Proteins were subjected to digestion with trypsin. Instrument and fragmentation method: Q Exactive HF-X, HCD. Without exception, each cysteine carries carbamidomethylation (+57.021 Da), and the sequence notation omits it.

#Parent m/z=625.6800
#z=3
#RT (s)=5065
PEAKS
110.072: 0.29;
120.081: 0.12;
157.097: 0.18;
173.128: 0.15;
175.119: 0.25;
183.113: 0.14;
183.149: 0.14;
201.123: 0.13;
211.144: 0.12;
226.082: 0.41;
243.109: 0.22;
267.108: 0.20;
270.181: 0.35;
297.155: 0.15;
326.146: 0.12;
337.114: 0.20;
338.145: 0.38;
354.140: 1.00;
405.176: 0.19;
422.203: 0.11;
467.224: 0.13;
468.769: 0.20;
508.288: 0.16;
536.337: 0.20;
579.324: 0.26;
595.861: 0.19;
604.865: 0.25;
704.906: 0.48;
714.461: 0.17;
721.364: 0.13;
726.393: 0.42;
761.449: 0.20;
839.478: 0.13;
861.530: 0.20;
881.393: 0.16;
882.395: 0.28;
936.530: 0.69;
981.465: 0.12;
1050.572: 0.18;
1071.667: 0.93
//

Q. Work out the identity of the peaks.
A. y1 +R = 175.119, y5 = 714.461, y6 +F = 861.530, y8 +PL = 1071.667, y8²⁺ = 536.337, y9²⁺ +H = 604.865, y11²⁺ +AE = 704.906, y12²⁺ +L = 761.449, b2 +[Gln->pyro-Glu]-QN = 226.082, b3 +Q = 354.140, b4 +L = 467.224, b3-NH3 = 337.114, a3 = 326.146, internal PL-CO = 183.149, internal PL = 211.144, internal NQ = 243.109, internal EH = 267.108, internal AEH = 338.145, H immonium = 110.072, F immonium = 120.081

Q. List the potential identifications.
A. [Gln->pyro-Glu]-QNQLAEHPLFAK[GG]LIR - 0.99

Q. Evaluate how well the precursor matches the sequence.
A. The computed m/z is 625.6794; the error is therefore +1.0 ppm.

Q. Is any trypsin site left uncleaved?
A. There are none.

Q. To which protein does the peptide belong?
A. Eukaryotic translation initiation factor 3 subunit K (A0A0F7ST64), residues 163 to 177.

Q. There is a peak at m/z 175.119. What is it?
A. Identity of m/z 175.119: y1 - the last residue (R), charge 1+.